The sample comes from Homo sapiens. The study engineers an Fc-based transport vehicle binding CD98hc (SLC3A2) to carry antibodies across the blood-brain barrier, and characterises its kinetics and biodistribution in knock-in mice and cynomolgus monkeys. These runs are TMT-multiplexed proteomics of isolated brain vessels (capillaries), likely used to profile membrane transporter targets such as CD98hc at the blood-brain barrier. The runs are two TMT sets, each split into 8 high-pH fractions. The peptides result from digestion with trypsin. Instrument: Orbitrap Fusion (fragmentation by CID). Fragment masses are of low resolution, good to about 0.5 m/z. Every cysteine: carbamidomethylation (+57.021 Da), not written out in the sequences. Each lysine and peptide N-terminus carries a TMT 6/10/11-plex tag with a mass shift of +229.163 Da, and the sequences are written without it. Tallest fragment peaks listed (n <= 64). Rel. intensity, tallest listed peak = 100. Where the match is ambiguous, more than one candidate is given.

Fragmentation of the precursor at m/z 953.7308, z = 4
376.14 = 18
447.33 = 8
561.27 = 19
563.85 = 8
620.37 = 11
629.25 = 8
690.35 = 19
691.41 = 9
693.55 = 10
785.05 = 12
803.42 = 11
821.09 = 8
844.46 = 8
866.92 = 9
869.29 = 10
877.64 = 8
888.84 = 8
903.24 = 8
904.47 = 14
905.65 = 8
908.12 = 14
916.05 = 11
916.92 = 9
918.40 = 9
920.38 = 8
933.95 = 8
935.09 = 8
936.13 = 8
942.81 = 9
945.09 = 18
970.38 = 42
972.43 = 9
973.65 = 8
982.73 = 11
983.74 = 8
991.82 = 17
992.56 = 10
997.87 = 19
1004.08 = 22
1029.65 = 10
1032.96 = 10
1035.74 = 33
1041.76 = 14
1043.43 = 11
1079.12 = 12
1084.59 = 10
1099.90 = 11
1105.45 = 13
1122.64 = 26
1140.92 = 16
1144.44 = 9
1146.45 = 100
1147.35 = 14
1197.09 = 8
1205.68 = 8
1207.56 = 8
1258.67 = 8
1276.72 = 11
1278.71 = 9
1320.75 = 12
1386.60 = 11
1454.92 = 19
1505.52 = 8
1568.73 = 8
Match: EEQEVQATLESEEVDLNAGLHGNWTLENAK [0.99]
Elemental formula: C158[13C]8H261N41[15N]2O59; Calculated monoisotopic mass: 3810.8954 Da; Protein match: ATP-dependent RNA helicase A (DHX9, Q08211); Stretches of unproven order: E1-V5, S11-E12, E13-V14, N17-A18, G19-L20, H21-W24
Peaks accounted for: 376.14 y1 | 447.33 y2 | 561.27 y3 | 690.35 y4 | 803.42 y5 | 904.47 y6 | 1568.73 y12 | 785.05 y12(2+) | 877.64 y14(2+) | 933.95 y15(2+) | 991.82 y16(2+) | 1105.45 y18(2+) | 844.46 b5 | 972.43 b6 | 1043.43 b7 | 1144.44 b8 | 629.25 b9(2+) | 1386.60 b10 | 916.05 b14(2+) | 1122.64 b18(2+) | 1207.56 b20(2+) | 1454.92 b24(2+) | 1505.52 b25(2+) | 691.41 y4 isotope | 905.65 y6 isotope